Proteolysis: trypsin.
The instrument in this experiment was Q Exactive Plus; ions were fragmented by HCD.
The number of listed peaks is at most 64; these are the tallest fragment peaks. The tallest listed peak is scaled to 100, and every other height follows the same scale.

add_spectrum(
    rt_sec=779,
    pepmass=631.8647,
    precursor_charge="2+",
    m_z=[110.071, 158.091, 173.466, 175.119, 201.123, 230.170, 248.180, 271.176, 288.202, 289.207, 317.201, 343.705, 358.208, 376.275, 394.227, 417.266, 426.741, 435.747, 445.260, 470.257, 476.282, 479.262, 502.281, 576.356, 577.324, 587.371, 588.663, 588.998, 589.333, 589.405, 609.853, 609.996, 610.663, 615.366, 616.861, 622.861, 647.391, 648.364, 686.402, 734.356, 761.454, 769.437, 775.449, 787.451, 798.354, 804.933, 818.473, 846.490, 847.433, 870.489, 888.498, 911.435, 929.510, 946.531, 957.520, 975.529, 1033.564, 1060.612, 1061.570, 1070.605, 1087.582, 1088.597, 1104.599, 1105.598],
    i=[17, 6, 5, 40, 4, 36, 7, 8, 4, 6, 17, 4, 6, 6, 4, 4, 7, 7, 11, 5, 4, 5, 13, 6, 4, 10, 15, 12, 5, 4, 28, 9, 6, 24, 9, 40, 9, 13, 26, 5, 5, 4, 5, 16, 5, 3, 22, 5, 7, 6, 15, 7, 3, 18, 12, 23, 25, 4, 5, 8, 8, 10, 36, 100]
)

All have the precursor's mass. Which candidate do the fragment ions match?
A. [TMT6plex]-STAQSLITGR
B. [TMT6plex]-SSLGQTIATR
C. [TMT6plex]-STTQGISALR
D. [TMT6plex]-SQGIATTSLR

Pick D, [TMT6plex]-SQGIATTSLR. Matched b and y ions stand at 4 for A, 4 for B, 6 for C and 16 for D.

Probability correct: 99%
Annotation:
175.12	y1
288.20	y2
476.28	y4
577.32	y5
648.36	y6
761.45	y7
818.47	y8
946.53	y9
317.20	b1
445.26	b2
502.28	b3
615.37	b4
686.40	b5
787.45	b6
888.50	b7
975.53	b8
158.09	y1-NH3
271.18	y2-NH3
358.21	y3-NH3
929.51	y9-NH3
769.44	b6-H2O
870.49	b7-H2O
957.52	b8-H2O
1070.61	b9-H2O
289.21	a1
417.27	a2
587.37	a4
622.86	prec-H2O++
201.12	int. SL
230.17	whole tag